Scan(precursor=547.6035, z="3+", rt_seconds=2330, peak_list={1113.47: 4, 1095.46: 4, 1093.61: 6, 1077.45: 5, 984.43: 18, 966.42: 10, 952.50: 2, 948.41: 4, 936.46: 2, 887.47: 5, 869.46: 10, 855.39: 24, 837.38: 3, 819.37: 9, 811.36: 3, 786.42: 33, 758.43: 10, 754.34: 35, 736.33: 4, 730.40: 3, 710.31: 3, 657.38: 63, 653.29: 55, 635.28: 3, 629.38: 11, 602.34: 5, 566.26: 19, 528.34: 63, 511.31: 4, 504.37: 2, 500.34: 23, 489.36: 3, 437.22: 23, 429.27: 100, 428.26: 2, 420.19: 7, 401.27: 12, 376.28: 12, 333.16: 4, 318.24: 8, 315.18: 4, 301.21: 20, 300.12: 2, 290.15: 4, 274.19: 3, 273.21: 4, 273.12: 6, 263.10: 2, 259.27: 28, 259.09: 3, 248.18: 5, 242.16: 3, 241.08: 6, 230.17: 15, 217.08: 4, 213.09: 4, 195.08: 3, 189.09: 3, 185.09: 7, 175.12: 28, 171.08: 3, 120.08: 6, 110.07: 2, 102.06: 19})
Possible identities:
#1 [+229.1629]-AQVEETTSEFDR [99%]
Chemical formula: C66[13C]4H110N17[15N]O27 | Calculated monoisotopic mass: 1639.7892 Da | Explained intensity: 83% | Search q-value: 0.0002 | From protein: Chaperonin GroEL (groEL, P28598) | Location: 349-360 | Taxon: Bacillus subtilis | Observed mass: 1639.789 Da
What each peak is:
m/z 102.06: immonium E
m/z 120.08: immonium F
m/z 171.08: int(TS-H2O)
m/z 175.12: y1+
m/z 189.09: int(TS)
m/z 217.08: int(SE)
m/z 230.17: intact tag
m/z 241.08: int(EE-H2O)
m/z 259.09: int(EE)
m/z 263.10: int(FD)
m/z 273.12: y2-NH3+
m/z 273.21: a1+
m/z 290.15: y2+
m/z 301.21: b1+
m/z 401.27: a2+
m/z 420.19: y3-NH3+
m/z 429.27: b2+
m/z 437.22: y3+
m/z 500.34: a3+
m/z 511.31: b3-NH3+
m/z 528.34: b3+
m/z 566.26: y4+
m/z 629.38: a4+
m/z 635.28: y5-H2O+
m/z 653.29: y5+
m/z 657.38: b4+
m/z 736.33: y6-H2O+
m/z 754.34: y6+
m/z 758.43: a5+
m/z 786.42: b5+
m/z 837.38: y7-H2O+
m/z 855.39: y7+
m/z 869.46: b6-H2O+
m/z 887.47: b6+
m/z 966.42: y8-H2O+
m/z 984.43: y8+
m/z 1095.46: y9-H2O+
m/z 1113.47: y9+

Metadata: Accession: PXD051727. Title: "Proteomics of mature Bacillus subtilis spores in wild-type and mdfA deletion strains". The sample under study is from Bacillus subtilis PY79. The sample: strain: PY79; material: mature spores; extract: high pH reversed-phase peptide fraction; fraction: 1. The proteins were cleaved with trypsin. MS/MS acquired on Orbitrap Fusion.